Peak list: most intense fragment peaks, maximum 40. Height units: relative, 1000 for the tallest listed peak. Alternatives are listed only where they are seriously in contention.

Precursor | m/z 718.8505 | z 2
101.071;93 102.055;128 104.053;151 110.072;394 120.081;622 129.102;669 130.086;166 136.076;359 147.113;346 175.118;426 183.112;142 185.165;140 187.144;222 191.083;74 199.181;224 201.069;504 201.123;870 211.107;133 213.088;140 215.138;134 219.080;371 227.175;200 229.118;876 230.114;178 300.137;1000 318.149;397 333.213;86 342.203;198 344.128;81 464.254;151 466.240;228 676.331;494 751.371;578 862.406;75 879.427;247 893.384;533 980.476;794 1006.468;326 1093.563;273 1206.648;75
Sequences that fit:
  MSVILGC[+57.0215]PDMSVK | confident
Modifications: carbamidomethylation on C7
Elemental formula: C60H105N15O19S3
Theoretical neutral mass: 1435.6873 Da
Error: -0.6 ppm
Bond coverage: 8 of 12
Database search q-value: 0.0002
Assignments: b3-H2O+ = 300.137, y1-H2O+ = 129.102, y8+ = 893.384, b2-H2O+ = 201.069, y6+ = 676.331, b3+ = 318.149, b2+ = 219.080, y1+ = 147.113, y9+ = 1006.468, y1-NH3+ = 130.086, Imm-M = 104.053, y4+ = 464.254, y3+ = 333.213, internal PDM = 344.128, a2+ = 191.083
Probably mixed in: EVLLTQGVEFGSR (2+), giving y1+ = 175.118, b2+ = 229.118, b3+ = 342.203, y4+ = 466.240, y7+ = 751.371, y8+ = 879.427, y9+ = 980.476, y10+ = 1093.563, y11+ = 1206.648

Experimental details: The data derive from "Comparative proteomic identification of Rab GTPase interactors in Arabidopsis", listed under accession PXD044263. The biological material was derived from Arabidopsis thaliana. The peptides come from proteins digested with trypsin. Measured on Q Exactive.